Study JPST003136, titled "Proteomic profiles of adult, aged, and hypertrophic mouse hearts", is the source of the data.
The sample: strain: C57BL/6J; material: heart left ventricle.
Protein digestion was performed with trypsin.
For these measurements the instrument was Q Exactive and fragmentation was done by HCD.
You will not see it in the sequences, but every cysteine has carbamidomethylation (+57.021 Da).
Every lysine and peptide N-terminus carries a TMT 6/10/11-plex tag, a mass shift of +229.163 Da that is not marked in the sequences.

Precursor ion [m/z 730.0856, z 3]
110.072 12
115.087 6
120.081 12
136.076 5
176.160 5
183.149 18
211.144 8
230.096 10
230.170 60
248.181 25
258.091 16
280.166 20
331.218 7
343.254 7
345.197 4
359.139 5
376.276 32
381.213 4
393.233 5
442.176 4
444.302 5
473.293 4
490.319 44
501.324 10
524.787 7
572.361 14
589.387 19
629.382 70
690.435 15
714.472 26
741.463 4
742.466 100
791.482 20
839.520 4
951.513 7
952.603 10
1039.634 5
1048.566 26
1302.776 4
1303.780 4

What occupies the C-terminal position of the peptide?
Lysine (K)

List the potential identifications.
TLGAGLPISTPCTTVNK
Confidence in the match: 0.99

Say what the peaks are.
y1 376.276; y2 490.319; y3 589.387; y4 690.435; y5 791.482; y6 951.513; y7 1048.566; y7++ 524.787; b1 331.218; b2 444.302; b3 501.324; b4 572.361; b5 629.382; b6 742.466; b7 839.520; b8 952.603; b9 1039.634; y2-NH3 473.293; a6 714.472; int LP-CO 183.149; int LP 211.144; int PC-CO 230.096; int PC 258.091; int TPC 359.139; whole tag 230.170